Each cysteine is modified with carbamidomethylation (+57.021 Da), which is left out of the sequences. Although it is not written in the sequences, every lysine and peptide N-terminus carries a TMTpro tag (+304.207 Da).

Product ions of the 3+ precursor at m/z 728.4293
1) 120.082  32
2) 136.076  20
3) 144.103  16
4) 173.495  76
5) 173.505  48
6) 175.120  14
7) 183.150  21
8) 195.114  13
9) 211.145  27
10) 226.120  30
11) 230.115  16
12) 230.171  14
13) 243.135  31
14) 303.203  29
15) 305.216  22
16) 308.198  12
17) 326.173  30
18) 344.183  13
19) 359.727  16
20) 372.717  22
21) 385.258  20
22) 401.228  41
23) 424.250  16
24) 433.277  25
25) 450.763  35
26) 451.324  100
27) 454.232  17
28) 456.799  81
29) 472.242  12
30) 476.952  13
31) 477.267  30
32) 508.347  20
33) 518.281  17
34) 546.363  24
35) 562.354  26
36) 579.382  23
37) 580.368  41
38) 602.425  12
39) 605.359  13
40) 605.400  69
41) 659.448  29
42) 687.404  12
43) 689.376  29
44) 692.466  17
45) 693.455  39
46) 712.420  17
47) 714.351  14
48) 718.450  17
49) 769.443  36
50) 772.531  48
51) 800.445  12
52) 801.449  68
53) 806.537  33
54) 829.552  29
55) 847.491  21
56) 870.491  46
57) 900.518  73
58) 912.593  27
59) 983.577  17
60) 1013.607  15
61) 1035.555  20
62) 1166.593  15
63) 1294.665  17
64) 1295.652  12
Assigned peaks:
- y1 +K, 451.32
- y2 +E, 580.37
- y3 +L, 693.46
- y4 +L, 806.54
- b2 +GD, 477.27
- b4 +PL, 687.40
- b6 +GG, 801.45
- b7 +V, 900.52
- b8 +I, 1013.61
- y2-H2O, 562.35
- int. DPL, 326.17
- Imm-Y, 136.08
- cleaved tag, 305.22
Assignment: GDPLGGVISNYLLEK
Chance of being right: 90%
Runners-up: none in contention
Molecular formula: C87[13C]14H165N19[15N]4O29 | Calculated mass: 2182.2495 Da | Precursor error: +7.6 ppm | Share of listed intensity explained: 28% | From protein: Unconventional myosin-Ib (Myo1b, P46735) | Location: 178-192 | Species: Mus musculus | Residues whose order the peaks leave open: G1-D2, P3-L4, S9-Y11
Likely also present: GATALEMGMPLLLQK (3+, m/z 727.76): b2 433.28, y2 579.38, b4 605.36, y3 692.47, b5 718.45, b6 847.49, b8 1035.56, b9 1166.59

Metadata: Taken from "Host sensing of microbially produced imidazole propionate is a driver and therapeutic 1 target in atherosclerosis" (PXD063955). The origin of the sample is Mus musculus. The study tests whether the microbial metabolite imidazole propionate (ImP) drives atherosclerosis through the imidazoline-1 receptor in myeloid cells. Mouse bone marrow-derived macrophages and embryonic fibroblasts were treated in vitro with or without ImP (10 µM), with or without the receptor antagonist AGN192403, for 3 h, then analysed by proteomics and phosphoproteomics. The proteins were cleaved with trypsin. Peptides were fragmented with HCD and the spectra were recorded on Orbitrap Fusion.